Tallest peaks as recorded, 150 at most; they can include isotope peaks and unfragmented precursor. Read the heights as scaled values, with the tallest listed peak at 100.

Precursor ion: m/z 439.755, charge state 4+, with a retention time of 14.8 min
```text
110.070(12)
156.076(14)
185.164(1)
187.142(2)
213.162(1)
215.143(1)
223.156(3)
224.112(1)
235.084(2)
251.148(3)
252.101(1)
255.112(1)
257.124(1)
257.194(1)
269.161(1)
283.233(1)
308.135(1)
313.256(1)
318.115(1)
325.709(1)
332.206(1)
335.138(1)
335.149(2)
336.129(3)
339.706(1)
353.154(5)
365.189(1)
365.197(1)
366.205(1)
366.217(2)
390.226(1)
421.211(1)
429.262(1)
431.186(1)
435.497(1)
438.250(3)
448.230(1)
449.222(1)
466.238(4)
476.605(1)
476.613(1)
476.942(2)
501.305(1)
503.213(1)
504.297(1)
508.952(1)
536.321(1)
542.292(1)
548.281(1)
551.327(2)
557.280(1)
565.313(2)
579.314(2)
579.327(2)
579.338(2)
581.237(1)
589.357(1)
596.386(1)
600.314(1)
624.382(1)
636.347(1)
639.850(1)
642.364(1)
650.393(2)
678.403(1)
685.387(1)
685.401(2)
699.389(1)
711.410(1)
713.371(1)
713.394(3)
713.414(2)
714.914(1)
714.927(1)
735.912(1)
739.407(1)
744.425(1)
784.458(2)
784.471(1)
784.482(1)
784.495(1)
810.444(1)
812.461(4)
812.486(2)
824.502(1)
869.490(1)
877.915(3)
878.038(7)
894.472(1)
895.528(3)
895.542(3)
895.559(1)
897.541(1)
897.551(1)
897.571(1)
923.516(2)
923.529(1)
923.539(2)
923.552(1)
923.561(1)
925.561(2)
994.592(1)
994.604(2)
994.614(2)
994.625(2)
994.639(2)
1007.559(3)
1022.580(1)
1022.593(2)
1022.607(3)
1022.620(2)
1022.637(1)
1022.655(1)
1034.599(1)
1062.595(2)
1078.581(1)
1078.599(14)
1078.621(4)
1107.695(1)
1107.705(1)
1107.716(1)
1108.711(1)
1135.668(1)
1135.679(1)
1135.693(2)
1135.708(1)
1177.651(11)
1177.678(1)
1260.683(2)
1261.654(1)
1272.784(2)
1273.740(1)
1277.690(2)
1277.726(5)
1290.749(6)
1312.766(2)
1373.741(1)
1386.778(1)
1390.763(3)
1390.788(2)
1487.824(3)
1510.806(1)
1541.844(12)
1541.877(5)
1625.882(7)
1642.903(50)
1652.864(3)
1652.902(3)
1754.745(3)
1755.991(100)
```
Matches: {"ITNHLVAIDRSGLPLH": 0.99}
Calculated monoisotopic mass: 1754.9792 Da
Share of listed intensity explained: 64%
Bonds covered: 14 of 15
Measured neutral mass: 1754.991 Da
Residues the ladder does not order: R10-S11
Labelled peaks: 156.076 (y1); 269.161 (y2); 366.217 (y3); 536.321 (y5); 390.226 (y7^2); 894.472 (y8); 1007.559 (y9); 504.297 (y9^2); 1078.599 (y10); 1177.651 (y11); 1290.749 (y12); 476.605 (y13^3); 1541.844 (y14); 1642.903 (y15); 215.143 (b2); 466.238 (b4); 579.327 (b5); 678.403 (b6); 339.706 (b6^2); 1277.690 (b12); 1390.788 (b13); 1487.824 (b14); 744.425 (b14^2); 251.148 (y2-18); 1273.740 (y12-17); 1625.882 (y15-17); 448.230 (b4-18); 449.222 (b4-17); 1260.683 (b12-17); 1373.741 (b13-17); 735.912 (b14-17^2); 187.142 (a2); 438.250 (a4); 551.327 (a5); 650.393 (a6); 435.497 (p-17^4); 1755.991 (p); 185.164 (LV-28 internal); 213.162 (LV internal); 335.149 (TNH-18 internal); 353.154 (TNH internal); 365.189 (NHL internal); 110.070 (imm H); 476.942 (y13^3 iso1)

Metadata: In terms of species, the sample is from Homo sapiens. No protease was added before measurement. The instrument in this experiment was TripleTOF 5600.